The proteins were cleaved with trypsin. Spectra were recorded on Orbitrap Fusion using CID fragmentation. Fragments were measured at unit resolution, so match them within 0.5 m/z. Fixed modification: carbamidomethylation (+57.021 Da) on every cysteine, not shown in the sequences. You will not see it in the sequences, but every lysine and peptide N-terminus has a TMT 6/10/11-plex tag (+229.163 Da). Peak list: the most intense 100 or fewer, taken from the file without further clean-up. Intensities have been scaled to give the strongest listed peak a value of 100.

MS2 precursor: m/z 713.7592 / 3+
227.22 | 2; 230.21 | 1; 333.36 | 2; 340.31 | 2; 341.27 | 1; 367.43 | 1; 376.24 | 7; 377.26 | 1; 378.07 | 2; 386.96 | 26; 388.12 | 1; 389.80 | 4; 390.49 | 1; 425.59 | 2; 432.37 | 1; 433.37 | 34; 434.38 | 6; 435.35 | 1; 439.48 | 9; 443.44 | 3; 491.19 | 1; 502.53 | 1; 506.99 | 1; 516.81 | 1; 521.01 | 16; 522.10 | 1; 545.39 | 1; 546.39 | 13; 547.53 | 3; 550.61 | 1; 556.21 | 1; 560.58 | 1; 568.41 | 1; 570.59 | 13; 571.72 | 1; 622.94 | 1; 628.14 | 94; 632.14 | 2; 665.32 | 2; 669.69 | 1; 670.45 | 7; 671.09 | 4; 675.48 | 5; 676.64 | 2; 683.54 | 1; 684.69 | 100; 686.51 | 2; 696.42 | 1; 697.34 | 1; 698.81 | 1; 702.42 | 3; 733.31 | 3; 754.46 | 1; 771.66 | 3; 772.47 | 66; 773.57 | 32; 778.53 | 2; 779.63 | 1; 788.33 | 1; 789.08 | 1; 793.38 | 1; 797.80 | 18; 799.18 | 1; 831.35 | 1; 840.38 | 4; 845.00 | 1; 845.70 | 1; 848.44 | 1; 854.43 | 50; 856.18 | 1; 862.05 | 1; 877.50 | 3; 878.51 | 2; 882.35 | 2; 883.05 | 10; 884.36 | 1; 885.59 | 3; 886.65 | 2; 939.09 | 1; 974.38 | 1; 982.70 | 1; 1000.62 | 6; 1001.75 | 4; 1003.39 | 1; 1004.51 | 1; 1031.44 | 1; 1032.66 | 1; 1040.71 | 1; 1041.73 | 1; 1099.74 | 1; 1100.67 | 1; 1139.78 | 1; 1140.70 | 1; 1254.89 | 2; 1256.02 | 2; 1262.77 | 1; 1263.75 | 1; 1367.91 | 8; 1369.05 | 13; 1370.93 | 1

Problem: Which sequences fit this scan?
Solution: HLGQIVYVDLPEIGK (almost certain)

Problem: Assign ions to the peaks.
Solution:
y1 376.24
y1 M+1 377.26
y5^2 386.96
b5^2 389.80
y2 433.37
y2 M+1 434.38
b6^2 439.48
y6^2 443.44
b7^2 521.01
y3 546.39
y3 M+1 547.53
b8^2 570.59
b9^2 628.14
y4 675.48
y4 M+1 676.64
b10^2 684.69
y5 772.47
y5 M+1 773.57
b12^2 797.80
b13^2 854.43
b6 877.50
b6 M+1 878.51
y6 885.59
y6 M+1 886.65
y7 1000.62
y7 M+1 1001.75
b10 1367.91

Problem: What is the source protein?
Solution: Glycine cleavage system H protein (PAPYR_640, B0F467), residues 47 to 61.

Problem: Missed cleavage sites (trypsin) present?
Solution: No missed cleavages.